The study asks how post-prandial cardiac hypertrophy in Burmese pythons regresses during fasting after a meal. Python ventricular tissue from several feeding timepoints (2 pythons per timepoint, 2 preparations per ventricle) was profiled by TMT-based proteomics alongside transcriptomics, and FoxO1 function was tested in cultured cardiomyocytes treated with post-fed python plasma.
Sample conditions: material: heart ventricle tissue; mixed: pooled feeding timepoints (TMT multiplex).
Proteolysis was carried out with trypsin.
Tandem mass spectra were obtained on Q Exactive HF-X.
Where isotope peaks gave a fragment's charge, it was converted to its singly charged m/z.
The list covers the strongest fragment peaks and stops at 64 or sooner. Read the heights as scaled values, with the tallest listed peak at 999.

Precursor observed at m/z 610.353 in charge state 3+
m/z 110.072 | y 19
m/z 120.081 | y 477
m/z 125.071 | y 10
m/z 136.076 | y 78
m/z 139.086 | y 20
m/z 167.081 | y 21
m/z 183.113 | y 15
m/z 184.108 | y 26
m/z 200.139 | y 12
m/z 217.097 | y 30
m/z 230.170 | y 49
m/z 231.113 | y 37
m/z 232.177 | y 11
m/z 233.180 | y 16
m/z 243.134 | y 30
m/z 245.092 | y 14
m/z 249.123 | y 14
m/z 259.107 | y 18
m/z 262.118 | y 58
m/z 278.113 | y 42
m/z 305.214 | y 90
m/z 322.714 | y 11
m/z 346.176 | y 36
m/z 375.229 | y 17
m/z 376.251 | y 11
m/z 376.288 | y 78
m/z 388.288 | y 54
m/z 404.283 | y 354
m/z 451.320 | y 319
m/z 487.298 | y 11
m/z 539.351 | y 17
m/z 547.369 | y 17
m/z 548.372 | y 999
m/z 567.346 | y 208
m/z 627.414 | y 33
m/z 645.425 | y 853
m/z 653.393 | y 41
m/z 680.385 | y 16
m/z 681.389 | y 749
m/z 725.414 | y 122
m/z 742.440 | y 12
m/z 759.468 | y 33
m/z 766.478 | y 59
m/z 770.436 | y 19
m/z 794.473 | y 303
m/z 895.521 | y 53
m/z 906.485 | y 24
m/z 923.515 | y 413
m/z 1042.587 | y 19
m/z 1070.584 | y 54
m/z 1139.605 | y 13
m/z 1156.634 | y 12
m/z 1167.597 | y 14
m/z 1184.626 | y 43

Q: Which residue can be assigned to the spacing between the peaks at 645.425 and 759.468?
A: It works out to 114.043, which fits asparagine (N) (residue mass 114.043).

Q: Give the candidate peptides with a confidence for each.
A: (tmtpro)-VYNLEFNPPK(tmtpro) 99%

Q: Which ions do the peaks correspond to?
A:
  120.08 imm(F)
  136.08 imm(Y)
  243.13 internal-LE
  262.12 internal-FN
  278.11 internal-YN
  305.21 cleaved tag
  376.29 a1
  404.28 b1
  451.32 y1
  539.35 a2
  548.37 y2
  567.35 b2
  627.41 y3-H2O
  645.43 y3
  653.39 a3
  681.39 b3
  742.44 y4-NH3
  759.47 y4
  766.48 a4
  794.47 b4
  895.52 a5
  906.49 b5-NH3
  923.52 b5
  1042.59 a6
  1070.58 b6
  1156.63 a7
  1167.60 b7-NH3
  1184.63 b7

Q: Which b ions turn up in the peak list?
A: b1, b2, b3, b4, b5, b6 and b7.

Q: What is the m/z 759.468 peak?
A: At m/z 759.468 the ion is y4, which denotes the last 4 residues (NPPK), charge 1+.

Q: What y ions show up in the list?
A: y1, y2, y3 and y4.